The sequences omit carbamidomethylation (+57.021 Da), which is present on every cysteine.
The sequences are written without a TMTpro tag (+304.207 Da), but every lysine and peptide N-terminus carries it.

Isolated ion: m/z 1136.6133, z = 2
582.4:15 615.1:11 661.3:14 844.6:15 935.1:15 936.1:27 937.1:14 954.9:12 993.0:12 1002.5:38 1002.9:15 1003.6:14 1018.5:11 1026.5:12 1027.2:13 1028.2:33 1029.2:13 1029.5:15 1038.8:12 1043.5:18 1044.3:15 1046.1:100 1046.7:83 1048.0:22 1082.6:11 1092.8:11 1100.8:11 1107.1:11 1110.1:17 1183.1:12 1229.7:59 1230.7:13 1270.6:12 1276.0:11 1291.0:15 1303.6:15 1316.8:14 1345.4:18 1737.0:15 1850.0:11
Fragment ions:
  1043.5 y9
  1270.6 y11
  661.3 b4
  1002.5 b7
  1229.7 b9
  1316.8 b10
  1737.0 b14
  1850.0 b15
  1026.5 y9-NH3
  1044.3 y9 isotope
  1230.7 b9 isotope
Matches:
* TAALQNVNISGSFELQLY (0.90)
Mods: only the fixed ones
Calculated mass: 2271.2072 Da
Mass error: +2.2 ppm
Bond coverage: 6 of 17
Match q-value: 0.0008
Observed mass: 2271.212 Da
Order taken from the database: T1-L4, Q5-V7, N8-I9, G11-E14, Q16-Y18

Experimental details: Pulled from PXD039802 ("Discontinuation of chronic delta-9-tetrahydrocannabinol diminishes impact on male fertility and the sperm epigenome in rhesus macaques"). The sample was obtained from Macaca mulatta. Sample details: run type: fraction series; material: seminal fluid; mixed conditions: pre-THC, moderate THC, heavy THC and post-discontinuation samples plus pooled reference. Protease: trypsin. Tandem mass spectra were obtained on Orbitrap Fusion. MS2 resolution: low (0.5 m/z tolerance).